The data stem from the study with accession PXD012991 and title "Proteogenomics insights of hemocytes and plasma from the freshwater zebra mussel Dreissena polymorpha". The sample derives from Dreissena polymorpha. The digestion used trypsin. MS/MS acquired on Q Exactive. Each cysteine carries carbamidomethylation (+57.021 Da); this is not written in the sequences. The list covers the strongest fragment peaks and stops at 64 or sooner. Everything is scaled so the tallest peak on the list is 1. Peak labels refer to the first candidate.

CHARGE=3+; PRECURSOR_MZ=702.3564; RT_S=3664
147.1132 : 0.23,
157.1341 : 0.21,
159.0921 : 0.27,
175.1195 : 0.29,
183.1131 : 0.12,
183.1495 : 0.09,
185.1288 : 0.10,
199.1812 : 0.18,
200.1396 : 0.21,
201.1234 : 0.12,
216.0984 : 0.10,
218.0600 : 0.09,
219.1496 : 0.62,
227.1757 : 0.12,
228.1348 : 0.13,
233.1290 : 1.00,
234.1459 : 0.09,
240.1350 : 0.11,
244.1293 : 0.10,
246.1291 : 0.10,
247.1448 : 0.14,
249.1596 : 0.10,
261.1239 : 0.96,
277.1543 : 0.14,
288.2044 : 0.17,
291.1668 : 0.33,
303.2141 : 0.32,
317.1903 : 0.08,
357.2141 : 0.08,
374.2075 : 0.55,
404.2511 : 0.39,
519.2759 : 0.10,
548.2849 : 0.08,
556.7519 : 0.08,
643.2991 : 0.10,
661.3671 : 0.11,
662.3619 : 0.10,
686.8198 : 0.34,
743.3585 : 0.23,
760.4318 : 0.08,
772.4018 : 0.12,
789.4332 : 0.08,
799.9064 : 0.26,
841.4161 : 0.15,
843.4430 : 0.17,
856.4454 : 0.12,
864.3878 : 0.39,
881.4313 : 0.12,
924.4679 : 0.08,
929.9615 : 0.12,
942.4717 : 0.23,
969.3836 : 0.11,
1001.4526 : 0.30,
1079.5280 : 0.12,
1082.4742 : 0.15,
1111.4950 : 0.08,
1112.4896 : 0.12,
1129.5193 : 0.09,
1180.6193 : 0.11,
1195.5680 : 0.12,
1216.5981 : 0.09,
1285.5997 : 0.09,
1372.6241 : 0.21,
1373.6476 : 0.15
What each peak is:
219.1496	a2
374.2075	internal PYL
404.2511	y4
864.3878	y8
686.8198	y13^2+
291.1668	y3
1001.4526	y9
799.9064	y15^2+
743.3585	y14^2+
147.1132	y1
1372.6241	y13
247.1448	b2
1112.4896	y10-NH3
929.9615	y17^2+
881.4313	y16^2+
519.2759	y5
244.1293	internal SGV
643.2991	y12^2+
1285.5997	y12
234.1459	y2
1129.5193	y10
357.2141	internal ISGV
1111.4950	y10-H2O
556.7519	y10-NH3^2+
Call: FVPYLISGVQHGCQDIGSK
Assignment confidence: firm
Elemental formula: C94H145N25O28S
Precursor mass error: +2.9 ppm
Bonds covered: 14 of 18
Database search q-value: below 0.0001
Species: Dreissena polymorpha
Order not shown by the fragments: F1-V2, G8-V9, G12-Q14